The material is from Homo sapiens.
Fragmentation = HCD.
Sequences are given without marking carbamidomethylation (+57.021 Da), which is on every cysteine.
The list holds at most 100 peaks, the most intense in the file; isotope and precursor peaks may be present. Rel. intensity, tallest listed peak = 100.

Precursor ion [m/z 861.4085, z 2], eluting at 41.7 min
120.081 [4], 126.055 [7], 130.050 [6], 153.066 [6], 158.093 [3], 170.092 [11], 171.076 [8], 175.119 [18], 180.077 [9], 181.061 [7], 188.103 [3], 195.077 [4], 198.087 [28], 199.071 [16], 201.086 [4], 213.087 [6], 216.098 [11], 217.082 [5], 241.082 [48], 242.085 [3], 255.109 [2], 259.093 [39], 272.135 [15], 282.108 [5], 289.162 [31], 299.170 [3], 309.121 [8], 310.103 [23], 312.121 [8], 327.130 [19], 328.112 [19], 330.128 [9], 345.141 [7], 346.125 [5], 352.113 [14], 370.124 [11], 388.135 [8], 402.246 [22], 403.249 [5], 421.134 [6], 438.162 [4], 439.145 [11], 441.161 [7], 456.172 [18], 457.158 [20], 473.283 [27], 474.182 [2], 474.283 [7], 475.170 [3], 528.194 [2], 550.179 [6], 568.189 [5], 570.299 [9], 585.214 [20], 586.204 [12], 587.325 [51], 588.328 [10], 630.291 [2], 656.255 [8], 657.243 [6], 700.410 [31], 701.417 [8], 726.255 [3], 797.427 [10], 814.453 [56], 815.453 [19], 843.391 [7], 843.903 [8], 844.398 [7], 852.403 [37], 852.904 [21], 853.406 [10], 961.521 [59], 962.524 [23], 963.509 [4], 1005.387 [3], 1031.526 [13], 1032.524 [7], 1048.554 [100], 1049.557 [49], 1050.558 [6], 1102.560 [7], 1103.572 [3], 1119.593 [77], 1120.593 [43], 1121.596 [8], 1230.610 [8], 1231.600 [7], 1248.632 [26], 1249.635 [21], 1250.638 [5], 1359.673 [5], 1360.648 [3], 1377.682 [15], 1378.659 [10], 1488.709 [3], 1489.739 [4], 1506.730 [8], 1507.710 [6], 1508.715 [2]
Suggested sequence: QSEEEASFNLNAINR (very high)
Intensity explained: 84%
Cleavages seen: 13 of 14
Residues whose order the peaks leave open: Q1-S2
Fragment ions:
ion	m/z
y1	175.119
y2	289.162
y3	402.246
y4	473.283
y5	587.325
y6	700.410
y7	814.453
y8	961.521
y9	1048.554
y10	1119.593
y11	1248.632
y12	1377.682
y13	1506.730
b2	216.098
b3	345.141
b4	474.182
y1-NH3	158.093
y2-NH3	272.135
y5-NH3	570.299
y7-NH3	797.427
y9-NH3	1031.526
y10-NH3	1102.560
y12-H2O	1359.673
y12-NH3	1360.648
y13-H2O	1488.709
b2-H2O	198.087
b2-NH3	199.071
b3-H2O	327.130
b3-NH3	328.112
b4-H2O	456.172
b4-NH3	457.158
b5-H2O	585.214
b5-NH3	586.204
b6-H2O	656.255
b9-NH3	1005.387
a2	188.103
prec-H2O++	852.403
int(EA)	201.086
int(SE)	217.082
int(EE-H2O)	241.082
int(EE)	259.093
int(LNA)	299.170
int(EEA-H2O)	312.121
int(EEA)	330.128
int(SEE)	346.125
int(EEE-H2O)	370.124
int(EEE)	388.135
int(SEEE)	475.170
imm F	120.081
int(EE-H2O) M+1	242.085
y3 M+1	403.249
y4 M+1	474.283
y5 M+1	588.328
y6 M+1	701.417
y7 M+1	815.453
prec-H2O++ M+1	852.904
prec-H2O++ M+2	853.406
y8 M+1	962.524
y9-NH3 M+1	1032.524
y9 M+1	1049.557
y9 M+2	1050.558
y10-NH3 M+1	1103.572
y10 M+1	1120.593
y10 M+2	1121.596
y11 M+1	1249.635
y11 M+2	1250.638